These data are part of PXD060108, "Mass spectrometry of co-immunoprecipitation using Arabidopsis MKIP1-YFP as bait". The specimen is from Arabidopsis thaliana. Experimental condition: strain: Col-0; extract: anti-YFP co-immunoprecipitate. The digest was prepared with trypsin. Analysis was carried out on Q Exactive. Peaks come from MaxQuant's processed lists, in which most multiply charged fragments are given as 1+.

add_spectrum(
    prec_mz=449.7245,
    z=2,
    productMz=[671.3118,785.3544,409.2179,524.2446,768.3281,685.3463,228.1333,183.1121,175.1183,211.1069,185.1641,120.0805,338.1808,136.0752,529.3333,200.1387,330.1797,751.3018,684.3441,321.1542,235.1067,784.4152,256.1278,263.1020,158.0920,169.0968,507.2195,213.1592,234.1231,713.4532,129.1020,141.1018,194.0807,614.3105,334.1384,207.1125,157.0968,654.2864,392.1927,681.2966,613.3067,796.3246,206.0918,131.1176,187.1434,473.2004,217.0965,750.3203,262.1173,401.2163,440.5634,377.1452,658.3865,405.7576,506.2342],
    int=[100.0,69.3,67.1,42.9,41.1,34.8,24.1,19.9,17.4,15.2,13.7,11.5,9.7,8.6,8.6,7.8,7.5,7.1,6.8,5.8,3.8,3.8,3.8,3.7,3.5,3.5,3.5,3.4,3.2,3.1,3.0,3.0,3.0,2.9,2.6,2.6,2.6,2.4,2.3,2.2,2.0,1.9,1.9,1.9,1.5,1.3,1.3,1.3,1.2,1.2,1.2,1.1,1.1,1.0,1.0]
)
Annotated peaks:
* 175.1183 = y1
* 338.1808 = y2
* 409.2179 = y3
* 524.2446 = y4
* 671.3118 = y5
* 785.3544 = y6
* 228.1333 = b2
* 158.0920 = y1-NH3
* 321.1542 = y2-NH3
* 392.1927 = y3-NH3
* 506.2342 = y4-H2O
* 507.2195 = y4-NH3
* 654.2864 = y5-NH3
* 768.3281 = y6-NH3
* 211.1069 = b2-NH3
* 473.2004 = b4-NH3
* 200.1387 = a2
* 207.1125 = internal AY-CO
* 234.1231 = internal NF-CO
* 235.1067 = internal AY
* 262.1173 = internal NF
* 263.1020 = internal FD
* 334.1384 = internal FDA
* 377.1452 = internal NFD
* 120.0805 = immonium F
* 136.0752 = immonium Y
Assignment: LNFDAYR (near certain, 99%)
Modified residues: none
Chemical formula: C41H59N11O12
Calculated monoisotopic mass: 897.4345 Da
Intensity explained: 75%
Bonds covered: 6 of 6
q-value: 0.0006
Measured neutral mass: 897.434 Da
Order not shown by the fragments: none